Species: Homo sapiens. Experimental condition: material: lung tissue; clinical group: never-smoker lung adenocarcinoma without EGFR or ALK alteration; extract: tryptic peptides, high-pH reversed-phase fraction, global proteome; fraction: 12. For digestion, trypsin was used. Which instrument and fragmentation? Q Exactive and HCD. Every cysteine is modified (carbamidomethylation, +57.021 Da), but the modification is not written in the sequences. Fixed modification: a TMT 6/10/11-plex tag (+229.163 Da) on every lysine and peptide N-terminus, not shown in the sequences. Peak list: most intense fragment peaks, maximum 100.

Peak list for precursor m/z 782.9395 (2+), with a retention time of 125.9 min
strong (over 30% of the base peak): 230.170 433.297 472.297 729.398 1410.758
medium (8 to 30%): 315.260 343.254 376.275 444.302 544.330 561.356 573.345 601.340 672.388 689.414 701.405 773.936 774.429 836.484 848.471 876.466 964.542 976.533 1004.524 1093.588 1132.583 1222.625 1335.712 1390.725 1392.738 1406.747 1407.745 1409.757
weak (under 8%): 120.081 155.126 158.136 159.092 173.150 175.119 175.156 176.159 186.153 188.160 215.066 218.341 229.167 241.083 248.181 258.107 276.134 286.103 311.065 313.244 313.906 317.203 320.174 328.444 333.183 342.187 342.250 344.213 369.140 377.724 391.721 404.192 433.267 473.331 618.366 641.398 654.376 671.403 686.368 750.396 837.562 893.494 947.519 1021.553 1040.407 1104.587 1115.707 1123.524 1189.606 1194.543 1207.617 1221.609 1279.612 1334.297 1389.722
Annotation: [(376.275, "y1"), (433.297, "y2"), (561.356, "y3"), (689.414, "y4"), (836.484, "y5"), (964.542, "y6"), (1093.588, "y7"), (1222.625, "y8"), (343.254, "b1"), (472.297, "b2"), (601.340, "b3"), (729.398, "b4"), (876.466, "b5"), (1004.524, "b6"), (1132.583, "b7"), (1189.606, "b8"), (544.330, "y3-17"), (671.403, "y4-18"), (672.388, "y4-17"), (947.519, "y6-17"), (315.260, "a1"), (444.302, "a2"), (573.345, "a3"), (701.405, "a4"), (848.471, "a5"), (976.533, "a6"), (1104.587, "a7"), (773.936, "precursor-18(2+)"), (774.429, "precursor-17(2+)"), (258.107, "int(EQ)"), (276.134, "int(QF)"), (404.192, "int(QFQ)"), (120.081, "immonium F"), (230.170, "cleaved tag")]
Peptide call: LEEQFQQGK 99%
Modifications: only the fixed ones
Monoisotopic mass: 1563.8663 Da
Precursor error: -1.2 ppm
Bond coverage: 8 of 8
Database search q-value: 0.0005
Neutral mass: 1563.864 Da
Residues whose order the peaks leave open: none